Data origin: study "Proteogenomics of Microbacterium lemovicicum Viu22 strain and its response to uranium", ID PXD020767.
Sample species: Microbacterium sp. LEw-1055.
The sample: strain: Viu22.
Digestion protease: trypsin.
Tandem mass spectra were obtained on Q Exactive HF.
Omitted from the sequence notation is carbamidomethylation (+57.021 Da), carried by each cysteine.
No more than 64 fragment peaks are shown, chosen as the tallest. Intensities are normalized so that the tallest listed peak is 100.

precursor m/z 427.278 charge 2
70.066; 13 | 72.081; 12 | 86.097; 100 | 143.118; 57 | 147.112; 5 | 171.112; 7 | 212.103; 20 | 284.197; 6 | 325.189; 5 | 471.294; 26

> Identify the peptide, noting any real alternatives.
GLLVPNIK (confident)

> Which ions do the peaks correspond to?
  70.07 P immonium
  72.08 V immonium
  86.10 L/I immonium
  143.12 a2
  147.11 y1
  171.11 b2
  212.10 int(PN)
  284.20 b3
  325.19 int(PNI)
  471.29 y4

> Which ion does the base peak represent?
Assignment for m/z 86.097: L/I immonium, i.e. the immonium ion of leucine or isoleucine.

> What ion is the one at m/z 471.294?
The ion at m/z 471.294 is y4, corresponding to the last 4 residues (PNIK), charge 1+.

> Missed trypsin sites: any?
Zero missed sites.

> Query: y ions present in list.
y1 and y4.